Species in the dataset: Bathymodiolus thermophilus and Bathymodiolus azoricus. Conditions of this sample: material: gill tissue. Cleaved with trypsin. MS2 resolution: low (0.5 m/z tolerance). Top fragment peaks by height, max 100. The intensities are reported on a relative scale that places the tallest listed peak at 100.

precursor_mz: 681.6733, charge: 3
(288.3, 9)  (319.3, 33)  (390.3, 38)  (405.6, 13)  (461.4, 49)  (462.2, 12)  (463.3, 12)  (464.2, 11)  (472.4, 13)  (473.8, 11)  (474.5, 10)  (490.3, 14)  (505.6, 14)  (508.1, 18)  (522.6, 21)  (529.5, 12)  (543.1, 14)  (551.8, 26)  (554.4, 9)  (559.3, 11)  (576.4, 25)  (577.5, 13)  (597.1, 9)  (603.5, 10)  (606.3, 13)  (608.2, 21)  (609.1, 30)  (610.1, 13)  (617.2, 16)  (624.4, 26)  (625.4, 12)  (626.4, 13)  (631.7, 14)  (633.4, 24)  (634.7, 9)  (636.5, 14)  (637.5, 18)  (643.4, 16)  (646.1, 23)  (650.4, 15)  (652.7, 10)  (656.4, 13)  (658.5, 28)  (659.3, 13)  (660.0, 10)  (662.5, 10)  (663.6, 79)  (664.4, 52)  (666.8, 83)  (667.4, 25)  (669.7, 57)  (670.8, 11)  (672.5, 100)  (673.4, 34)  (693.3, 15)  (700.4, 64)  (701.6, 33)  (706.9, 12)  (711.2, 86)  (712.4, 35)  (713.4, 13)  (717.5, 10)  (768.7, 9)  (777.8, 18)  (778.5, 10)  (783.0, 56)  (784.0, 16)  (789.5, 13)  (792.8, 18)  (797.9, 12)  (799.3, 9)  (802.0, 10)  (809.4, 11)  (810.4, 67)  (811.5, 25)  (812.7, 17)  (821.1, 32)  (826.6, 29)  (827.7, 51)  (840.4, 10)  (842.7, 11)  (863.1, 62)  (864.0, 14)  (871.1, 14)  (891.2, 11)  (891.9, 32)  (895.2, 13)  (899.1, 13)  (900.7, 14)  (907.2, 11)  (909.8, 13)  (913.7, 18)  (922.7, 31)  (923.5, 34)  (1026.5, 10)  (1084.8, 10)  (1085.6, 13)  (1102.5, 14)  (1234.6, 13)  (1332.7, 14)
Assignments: {"y3": 319.3, "y4": 390.3, "y5": 461.4, "y5 13C": 462.2, "b5-H2O": 472.4, "b5": 490.3, "b11^2+": 551.8, "y6": 624.4, "y6 13C": 625.4, "b13^2+": 666.8, "y13^2+": 672.5, "b7": 700.4, "b7 13C": 701.6, "y7": 711.2, "y7 13C": 712.4, "b15-H2O^2+": 783.0, "y8": 810.4, "y8 13C": 811.5, "y16^2+": 821.1, "b16^2+": 827.7, "b17^2+": 863.1, "y18^2+": 922.7, "b11": 1102.5, "b13": 1332.7}
Best candidate: VVGFSPIPAM[Oxidation]SMVSYAAGSR
Match probability: 0.95
Lower-ranked matches: VVGFSPIPAMSM[Oxidation]VSYAAGSR 0.05
Modifications: oxidation on M10
Elemental formula: C90H143N23O27S2
Calculated monoisotopic mass: 2041.9965 Da
Residues whose order the peaks leave open: G3-F4, P6-I7, P8-S11, G18-R20